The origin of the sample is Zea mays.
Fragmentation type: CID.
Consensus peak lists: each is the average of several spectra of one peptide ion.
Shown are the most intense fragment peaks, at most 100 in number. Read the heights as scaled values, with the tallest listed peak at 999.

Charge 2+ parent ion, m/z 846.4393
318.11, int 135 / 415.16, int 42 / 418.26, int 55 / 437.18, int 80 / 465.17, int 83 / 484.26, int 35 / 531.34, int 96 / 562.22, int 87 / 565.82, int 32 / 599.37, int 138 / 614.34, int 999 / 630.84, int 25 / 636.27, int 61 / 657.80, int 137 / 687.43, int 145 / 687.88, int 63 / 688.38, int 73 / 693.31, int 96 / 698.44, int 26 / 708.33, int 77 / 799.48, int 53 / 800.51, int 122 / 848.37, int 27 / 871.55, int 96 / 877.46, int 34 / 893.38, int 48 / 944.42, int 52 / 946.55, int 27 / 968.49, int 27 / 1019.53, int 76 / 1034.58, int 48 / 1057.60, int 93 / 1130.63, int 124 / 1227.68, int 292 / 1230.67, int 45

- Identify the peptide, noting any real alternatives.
  GEMFPPSFTVPLELK
Probability correct: 99%

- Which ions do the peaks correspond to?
  614.34 -> y11²⁺; 1227.68 -> y11; 599.37 -> y5; 318.11 -> b3; 1130.63 -> y10; 562.22 -> b5; 465.17 -> b4; 437.18 -> a4; 688.38 -> y12²⁺ M+1; 687.88 -> y12²⁺; 799.48 -> y7; 893.38 -> b8; 565.82 -> y10²⁺; 946.55 -> y8; 698.44 -> y6

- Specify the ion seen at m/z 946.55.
  Ion y8 is the peak at m/z 946.55: the last 8 residues (FTVPLELK), charge 1+.